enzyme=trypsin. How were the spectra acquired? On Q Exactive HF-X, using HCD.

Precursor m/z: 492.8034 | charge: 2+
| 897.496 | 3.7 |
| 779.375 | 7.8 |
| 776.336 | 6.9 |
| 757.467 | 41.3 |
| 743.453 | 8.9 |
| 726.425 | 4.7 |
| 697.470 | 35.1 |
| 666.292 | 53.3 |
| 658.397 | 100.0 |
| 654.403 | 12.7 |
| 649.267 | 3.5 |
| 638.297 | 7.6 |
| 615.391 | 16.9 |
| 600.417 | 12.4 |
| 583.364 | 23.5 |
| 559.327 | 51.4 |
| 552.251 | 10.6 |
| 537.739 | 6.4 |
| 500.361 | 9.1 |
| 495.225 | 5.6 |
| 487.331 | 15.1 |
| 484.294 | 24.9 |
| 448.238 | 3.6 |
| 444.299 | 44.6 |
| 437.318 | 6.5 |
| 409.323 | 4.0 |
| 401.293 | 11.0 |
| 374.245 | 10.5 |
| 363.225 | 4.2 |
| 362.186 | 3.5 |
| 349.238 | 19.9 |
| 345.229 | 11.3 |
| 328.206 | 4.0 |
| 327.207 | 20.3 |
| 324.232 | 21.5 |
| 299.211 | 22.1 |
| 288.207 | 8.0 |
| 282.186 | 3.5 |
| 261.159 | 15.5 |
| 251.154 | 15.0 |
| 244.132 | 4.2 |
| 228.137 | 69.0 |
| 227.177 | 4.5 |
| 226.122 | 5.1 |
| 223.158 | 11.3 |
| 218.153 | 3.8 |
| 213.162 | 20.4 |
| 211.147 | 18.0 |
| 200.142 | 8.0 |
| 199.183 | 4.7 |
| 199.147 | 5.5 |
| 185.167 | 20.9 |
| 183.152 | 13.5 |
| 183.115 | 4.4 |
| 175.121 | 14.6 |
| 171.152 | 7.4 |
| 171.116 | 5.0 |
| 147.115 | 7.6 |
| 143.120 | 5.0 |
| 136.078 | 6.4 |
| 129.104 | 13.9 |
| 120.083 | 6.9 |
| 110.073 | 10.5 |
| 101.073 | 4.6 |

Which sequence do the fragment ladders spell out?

At charge 2+, a precursor m/z of 492.8034 gives a neutral mass of 983.592 Da.

Reading the y ions from the C-terminus, with water plus a proton (19.018) as the start:
y1 175.121: +156.103 = R
y2 288.207: +113.086 = L/I
y3 345.229: +57.022 = G
y4 444.299: +99.070 = V
y5 559.327: +115.028 = D
y6 658.397: +99.070 = V
y7 757.467: +99.070 = V
Mass difference, last y ion to MH+: 227.13 = a gap that could be A + R, or L/I + N, or Q + V

b fragments, read from the N-terminus, starting with one proton (1.007):
b? 228.137: +227.130 = a gap that could be A + R, or L/I + N, or Q + V
b? 327.207: +99.070 = V

So far the sequence reads {227.130}VVDVGLR, with masses in place of the unread parts. Leu and Ile weigh the same, so both are written L.

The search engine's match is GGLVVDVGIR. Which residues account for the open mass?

Gap 227.130 -> GGL (227.127)
Calculated mass 983.576 Da; observed 983.592 Da.

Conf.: 0.99
Fragment ions:
y1+: 175.121
a3+: 200.142
b3+: 228.137
y2+: 288.207
a4+: 299.211
b4+: 327.207
y3-NH3+: 328.206
y3+: 345.229
y4+: 444.299
p-NH3++: 484.294
y5+: 559.327
y6+: 658.397
y7+: 757.467
Another precursor seems to contribute: HIEDGNLPLLINK/3 at m/z 492.62, with y1+ 147.115, b2+ 251.154, y2+ 261.159, y3+ 374.245, y4+ 487.331, b4+ 495.225, b5+ 552.251, y5+ 600.417, b6+ 666.292, y6+ 697.470, b7+ 779.375